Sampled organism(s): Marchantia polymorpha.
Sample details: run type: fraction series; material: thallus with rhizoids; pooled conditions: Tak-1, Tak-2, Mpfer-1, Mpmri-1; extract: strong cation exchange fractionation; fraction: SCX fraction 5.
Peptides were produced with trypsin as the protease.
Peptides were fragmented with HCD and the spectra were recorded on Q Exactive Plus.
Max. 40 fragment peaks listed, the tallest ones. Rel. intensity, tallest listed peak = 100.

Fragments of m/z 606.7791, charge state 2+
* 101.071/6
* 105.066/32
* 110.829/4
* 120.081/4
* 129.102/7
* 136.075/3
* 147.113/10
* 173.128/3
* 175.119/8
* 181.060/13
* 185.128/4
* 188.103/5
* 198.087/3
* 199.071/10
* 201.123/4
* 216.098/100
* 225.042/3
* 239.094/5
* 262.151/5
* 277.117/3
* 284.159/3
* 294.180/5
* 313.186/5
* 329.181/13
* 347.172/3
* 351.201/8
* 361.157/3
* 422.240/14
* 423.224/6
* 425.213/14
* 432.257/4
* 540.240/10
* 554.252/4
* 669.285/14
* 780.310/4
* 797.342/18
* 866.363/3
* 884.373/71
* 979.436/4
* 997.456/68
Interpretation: SQLSQEDYSR (99%)
Modifications: none; Calculated mass: 1211.5418 Da; Stretches of unproven order: S1-Q2
Fragment ions: 101.071 = imm(Q), 136.075 = imm(Y), 173.128 = internal LS-CO, 175.119 = y1, 188.103 = a2, 198.087 = b2-H2O, 199.071 = b2-NH3, 201.123 = internal LS, 216.098 = b2, 262.151 = y2, 329.181 = b3, 425.213 = y3, 540.240 = y4, 554.252 = y9-H2O^2, 669.285 = y5, 780.310 = y6-NH3, 797.342 = y6, 866.363 = y7-H2O, 884.373 = y7, 997.456 = y8